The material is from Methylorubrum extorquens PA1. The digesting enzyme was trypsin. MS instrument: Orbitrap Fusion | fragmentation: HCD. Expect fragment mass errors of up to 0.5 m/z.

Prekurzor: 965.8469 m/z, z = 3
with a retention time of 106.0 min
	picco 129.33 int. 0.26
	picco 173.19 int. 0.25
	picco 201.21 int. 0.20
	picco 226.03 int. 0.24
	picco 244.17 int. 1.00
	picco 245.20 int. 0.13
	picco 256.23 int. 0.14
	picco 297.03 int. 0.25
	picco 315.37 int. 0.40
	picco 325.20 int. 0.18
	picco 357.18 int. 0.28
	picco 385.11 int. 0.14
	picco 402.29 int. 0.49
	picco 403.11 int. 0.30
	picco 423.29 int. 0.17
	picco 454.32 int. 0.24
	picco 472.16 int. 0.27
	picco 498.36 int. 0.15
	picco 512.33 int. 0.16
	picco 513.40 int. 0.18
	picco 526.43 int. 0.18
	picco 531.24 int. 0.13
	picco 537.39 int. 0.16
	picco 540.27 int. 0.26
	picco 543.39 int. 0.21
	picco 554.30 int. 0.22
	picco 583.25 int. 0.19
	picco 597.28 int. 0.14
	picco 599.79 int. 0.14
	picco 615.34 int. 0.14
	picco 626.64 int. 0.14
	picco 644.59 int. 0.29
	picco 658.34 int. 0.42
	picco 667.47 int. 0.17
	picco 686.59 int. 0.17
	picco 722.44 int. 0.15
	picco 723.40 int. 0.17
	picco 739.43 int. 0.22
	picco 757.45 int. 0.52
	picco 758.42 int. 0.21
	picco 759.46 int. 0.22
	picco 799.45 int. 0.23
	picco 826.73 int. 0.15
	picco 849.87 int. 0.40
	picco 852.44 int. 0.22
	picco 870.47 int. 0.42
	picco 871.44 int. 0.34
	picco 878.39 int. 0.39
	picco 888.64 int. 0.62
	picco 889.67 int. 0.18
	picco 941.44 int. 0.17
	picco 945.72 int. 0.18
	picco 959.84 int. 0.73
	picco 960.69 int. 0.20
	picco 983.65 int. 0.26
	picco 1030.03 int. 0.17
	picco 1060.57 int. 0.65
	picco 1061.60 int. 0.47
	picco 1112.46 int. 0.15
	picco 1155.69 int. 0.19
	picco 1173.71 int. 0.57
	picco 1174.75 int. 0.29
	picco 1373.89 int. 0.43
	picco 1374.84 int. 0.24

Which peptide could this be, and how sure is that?
1. AAITDADVILSAGPAGVSILTAEDLESAPK 99%

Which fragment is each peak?
244.17 (y2+) | 315.37 (y3+) | 402.29 (y4+) | 531.24 (y5+) | 644.59 (y6+) | 759.46 (y7+) | 888.64 (y8+) | 1060.57 (y10+) | 1173.71 (y11+) | 1373.89 (y13+) | 849.87 (y17++) | 878.39 (y18++) | 256.23 (b3+) | 357.18 (b4+) | 472.16 (b5+) | 543.39 (b6+) | 658.34 (b7+) | 757.45 (b8+) | 870.47 (b9+) | 983.65 (b10+) | 513.40 (y5-H2O+) | 941.44 (y9-H2O+) | 1155.69 (y11-H2O+) | 454.32 (b5-H2O+) | 739.43 (b8-H2O+) | 852.44 (b9-H2O+) | 758.42 (b8+ isotope) | 889.67 (y8+ isotope) | 1061.60 (y10+ isotope) | 1174.75 (y11+ isotope) | 1374.84 (y13+ isotope)

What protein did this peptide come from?
NAD(P)-dependent methylene tetrahydromethanopterin dehydrogenase (mtdB, A0A2N9ATT2), residues 190 to 219 (shared; other genes: 1).

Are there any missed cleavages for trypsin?
No missed cleavages.

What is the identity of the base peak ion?
That peak, m/z 244.17, is y2+: the last 2 residues (PK), charge 1+.